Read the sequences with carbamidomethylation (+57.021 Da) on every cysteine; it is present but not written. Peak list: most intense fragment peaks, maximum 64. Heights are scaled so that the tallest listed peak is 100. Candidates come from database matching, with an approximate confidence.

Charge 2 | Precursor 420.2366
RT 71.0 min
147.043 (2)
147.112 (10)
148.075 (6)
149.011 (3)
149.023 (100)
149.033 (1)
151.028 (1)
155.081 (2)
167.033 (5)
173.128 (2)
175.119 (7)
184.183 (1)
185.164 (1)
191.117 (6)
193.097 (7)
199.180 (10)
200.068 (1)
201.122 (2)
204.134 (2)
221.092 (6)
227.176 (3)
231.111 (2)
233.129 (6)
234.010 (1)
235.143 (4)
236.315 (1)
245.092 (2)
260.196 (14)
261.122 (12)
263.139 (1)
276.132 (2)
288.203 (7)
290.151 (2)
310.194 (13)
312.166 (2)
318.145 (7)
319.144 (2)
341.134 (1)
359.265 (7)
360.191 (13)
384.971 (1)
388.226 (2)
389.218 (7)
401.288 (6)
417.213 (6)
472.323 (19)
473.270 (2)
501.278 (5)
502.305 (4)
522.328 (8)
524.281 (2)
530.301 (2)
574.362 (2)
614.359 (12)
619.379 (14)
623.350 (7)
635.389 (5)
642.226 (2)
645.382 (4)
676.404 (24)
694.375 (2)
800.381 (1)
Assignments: 147.112 -> y1, 260.196 -> y2, 359.265 -> y3, 522.328 -> y4, 619.379 -> y5, 310.194 -> y5^2, 676.404 -> y6, 221.092 -> b2, 318.145 -> b3, 193.097 -> a2, 290.151 -> a3, 360.191 -> internal-PYV, 417.213 -> internal-GPYV
Peptide call: YGPYVLK - very high, 99%
Error: -0.3 ppm
Explained intensity: 32%
Backbone bonds with an ion: 6 of 6
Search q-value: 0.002
Protein match: Solute-binding protein family 3/N-terminal domain-containing protein (B9G79_12105, A0A1Z3N9Z5)
Species: Bdellovibrio bacteriovorus
Residues whose order the peaks leave open: none

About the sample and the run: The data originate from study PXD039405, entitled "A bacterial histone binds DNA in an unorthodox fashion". Conditions of this sample: organism: Bdellovibrio bacteriovorus; material: cells; extract: whole cell extract; method: Q Exactive, HCD, 120 min gradient. The enzyme used for digestion was trypsin. MS2 fragmentation method: HCD.